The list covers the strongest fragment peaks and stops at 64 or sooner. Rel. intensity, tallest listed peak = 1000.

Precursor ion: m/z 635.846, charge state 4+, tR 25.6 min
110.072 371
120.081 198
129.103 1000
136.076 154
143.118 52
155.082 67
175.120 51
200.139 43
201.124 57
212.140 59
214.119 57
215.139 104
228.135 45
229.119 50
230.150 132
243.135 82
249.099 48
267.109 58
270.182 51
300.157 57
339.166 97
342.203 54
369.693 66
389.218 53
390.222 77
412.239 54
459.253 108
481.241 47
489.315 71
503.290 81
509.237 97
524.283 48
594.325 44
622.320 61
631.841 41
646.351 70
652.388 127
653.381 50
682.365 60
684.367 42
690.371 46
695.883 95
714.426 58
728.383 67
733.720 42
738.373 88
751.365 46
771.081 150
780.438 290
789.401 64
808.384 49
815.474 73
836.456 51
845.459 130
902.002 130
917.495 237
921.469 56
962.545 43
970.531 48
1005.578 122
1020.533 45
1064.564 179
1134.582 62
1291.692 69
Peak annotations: 110.072 = imm H | 120.081 = imm F | 129.103 = y(1)-H2O | 136.076 = imm Y | 200.139 = int NI-CO | 212.140 = b(2)-H2O | 214.119 = int VN | 215.139 = int LE-CO | 228.135 = int NI | 230.150 = b(2) | 243.135 = int LE | 249.099 = int EH-H2O | 267.109 = int EH | 270.182 = int GIV | 300.157 = int LEG | 369.693 = b(6)²⁺ | 459.253 = y(7)²⁺ | 489.315 = y(4) | 509.237 = int LEEH | 646.351 = y(10)²⁺ | 682.365 = b(12)²⁺ | 690.371 = y(17)³⁺ | 695.883 = y(11)²⁺ | 738.373 = b(6) | 771.081 = y(19)³⁺ | 780.438 = y(6) | 836.456 = y(14)-H2O²⁺ | 845.459 = y(14)²⁺ | 902.002 = y(15)²⁺ | 917.495 = y(7) | 970.531 = y(16)²⁺ | 1064.564 = y(8) | 1291.692 = y(10)
Putative peptide: TKLEEHLEGIVNIFHQYSVRK (0.99)
Mods: none
Chemical formula: C115H182N32O33
Monoisotopic mass: 2539.3547 Da
Bond coverage: 12 of 20
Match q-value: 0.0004
Taxon: Homo sapiens
Measured neutral mass: 2539.355 Da

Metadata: The sample under study is from Homo sapiens. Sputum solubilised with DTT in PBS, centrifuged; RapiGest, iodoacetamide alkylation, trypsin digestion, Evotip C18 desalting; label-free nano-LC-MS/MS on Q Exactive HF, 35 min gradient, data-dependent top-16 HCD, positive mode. Conditions of this sample: material: sputum. enzyme=trypsin. Acquired on Q Exactive HF.